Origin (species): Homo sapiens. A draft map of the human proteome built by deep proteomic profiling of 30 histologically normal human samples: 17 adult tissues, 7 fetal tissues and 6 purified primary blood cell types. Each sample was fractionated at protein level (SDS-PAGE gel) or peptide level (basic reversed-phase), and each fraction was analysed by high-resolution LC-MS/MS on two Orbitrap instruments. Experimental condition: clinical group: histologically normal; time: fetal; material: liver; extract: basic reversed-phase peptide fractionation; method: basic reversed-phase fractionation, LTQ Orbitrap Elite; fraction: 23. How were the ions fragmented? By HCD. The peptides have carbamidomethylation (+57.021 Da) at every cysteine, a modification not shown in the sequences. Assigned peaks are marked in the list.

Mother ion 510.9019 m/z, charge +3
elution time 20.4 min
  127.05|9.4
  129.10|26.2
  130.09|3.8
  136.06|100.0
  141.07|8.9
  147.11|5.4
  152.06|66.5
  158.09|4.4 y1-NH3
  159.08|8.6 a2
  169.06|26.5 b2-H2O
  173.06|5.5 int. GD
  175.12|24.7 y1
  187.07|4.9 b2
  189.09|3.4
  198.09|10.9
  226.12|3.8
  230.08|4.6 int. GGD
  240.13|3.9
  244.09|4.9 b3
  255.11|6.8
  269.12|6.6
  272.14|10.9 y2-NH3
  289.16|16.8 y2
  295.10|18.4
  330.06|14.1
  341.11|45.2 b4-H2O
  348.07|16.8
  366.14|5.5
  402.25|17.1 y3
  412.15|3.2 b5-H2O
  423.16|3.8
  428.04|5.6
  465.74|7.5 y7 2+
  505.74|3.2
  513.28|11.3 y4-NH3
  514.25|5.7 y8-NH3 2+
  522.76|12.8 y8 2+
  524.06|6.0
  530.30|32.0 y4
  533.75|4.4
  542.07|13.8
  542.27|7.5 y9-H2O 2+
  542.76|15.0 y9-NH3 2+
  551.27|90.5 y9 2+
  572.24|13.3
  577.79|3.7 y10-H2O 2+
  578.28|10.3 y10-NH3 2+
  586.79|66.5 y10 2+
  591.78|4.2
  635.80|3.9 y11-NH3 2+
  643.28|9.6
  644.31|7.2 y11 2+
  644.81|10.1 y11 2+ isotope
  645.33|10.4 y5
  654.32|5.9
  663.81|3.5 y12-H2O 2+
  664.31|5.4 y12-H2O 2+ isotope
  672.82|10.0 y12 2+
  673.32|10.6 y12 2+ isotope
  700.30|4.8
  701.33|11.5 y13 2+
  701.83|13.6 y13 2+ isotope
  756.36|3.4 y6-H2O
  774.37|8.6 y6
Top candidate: EGGDAGNREDQINR - near certain
Chemical formula: C58H95N23O26
Calculated monoisotopic mass: 1529.6819 Da
Precursor mass error: +1.3 ppm
Matched intensity: 58%
Backbone bonds with an ion: 13 of 13
Taxon: Homo sapiens
Residues whose order the peaks leave open: none